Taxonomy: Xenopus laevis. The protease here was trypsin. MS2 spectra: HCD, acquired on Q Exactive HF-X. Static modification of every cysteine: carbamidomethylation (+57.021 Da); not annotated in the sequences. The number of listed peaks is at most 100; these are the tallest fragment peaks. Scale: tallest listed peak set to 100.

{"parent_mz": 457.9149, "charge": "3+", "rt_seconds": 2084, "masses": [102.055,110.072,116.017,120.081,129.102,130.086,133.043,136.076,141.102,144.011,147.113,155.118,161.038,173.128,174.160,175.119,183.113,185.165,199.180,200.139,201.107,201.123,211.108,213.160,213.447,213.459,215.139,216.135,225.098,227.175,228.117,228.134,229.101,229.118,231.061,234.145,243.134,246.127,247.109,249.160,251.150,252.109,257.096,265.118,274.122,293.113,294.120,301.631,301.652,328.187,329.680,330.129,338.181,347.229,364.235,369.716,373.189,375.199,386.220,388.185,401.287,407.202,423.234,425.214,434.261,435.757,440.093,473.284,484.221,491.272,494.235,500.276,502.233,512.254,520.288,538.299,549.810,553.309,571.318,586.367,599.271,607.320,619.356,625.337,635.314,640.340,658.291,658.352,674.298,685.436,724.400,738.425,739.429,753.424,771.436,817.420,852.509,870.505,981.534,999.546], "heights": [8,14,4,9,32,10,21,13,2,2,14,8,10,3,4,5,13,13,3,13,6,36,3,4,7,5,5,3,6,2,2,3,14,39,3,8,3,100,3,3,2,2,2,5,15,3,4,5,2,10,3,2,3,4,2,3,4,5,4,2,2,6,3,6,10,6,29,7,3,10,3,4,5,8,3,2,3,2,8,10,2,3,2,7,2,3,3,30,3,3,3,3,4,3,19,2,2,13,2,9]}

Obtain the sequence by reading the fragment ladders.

For the precursor at m/z 457.9149 in charge state 3+, the neutral mass is 1370.723 Da.

y ladder, read from the C-terminal end, beginning with water plus a proton (19.018):
y1 147.113: +128.095 = K
y2 234.145: +87.032 = S
y3 347.229: +113.084 = L/I
y4 434.261: +87.032 = S
y5 571.318: +137.057 = H
y6 658.352: +87.034 = S
y7 771.436: +113.084 = L/I
y8 870.505: +99.069 = V
y9 999.546: +129.041 = E
MH+ - last y ion: 372.18 = a gap, not read here

b series from the N-terminal end, starting value H+ (1.007):
b2 274.122: +273.115 = a gap, perhaps C(+57.02) + L/I, or S + W
b3 373.189: +99.067 = V
b4 502.233: +129.044 = E

Combined: [273.115 Da]VEVLSHSLSK. These steps give only the mass of each gap. L = Leu or Ile.

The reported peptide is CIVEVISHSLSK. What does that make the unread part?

273.115 = C(cam)I (calculated 273.115)
Total: 1370.723 Da calculated, 1370.723 Da from the precursor.

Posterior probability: 99%
Peak annotations:
immonium E	102.055
immonium H	110.072
y1-H2O	129.102
y1-NH3	130.086
a1	133.043
y1	147.113
int. IS-CO	173.128
int. IS-H2O	183.113
int. IV-CO	185.165
int. IS	201.123
int. VE-H2O	211.108
int. IV	213.160
y2-H2O	216.135
int. SH	225.098
int. VE	229.118
y2	234.145
a2	246.127
b2	274.122
int. VEV	328.187
y6²⁺	329.680
int. ISH	338.181
y3	347.229
b3	373.189
y7²⁺	386.220
int. ISHS	425.214
y4	434.261
y8²⁺	435.757
b4-H2O	484.221
y9-H2O²⁺	491.272
y9²⁺	500.276
b4	502.233
y10²⁺	549.810
y5-H2O	553.309
y5	571.318
y6-H2O	640.340
y6	658.352
y7-H2O	753.424
y7	771.436
y8	870.505
y9-H2O	981.534
y9	999.546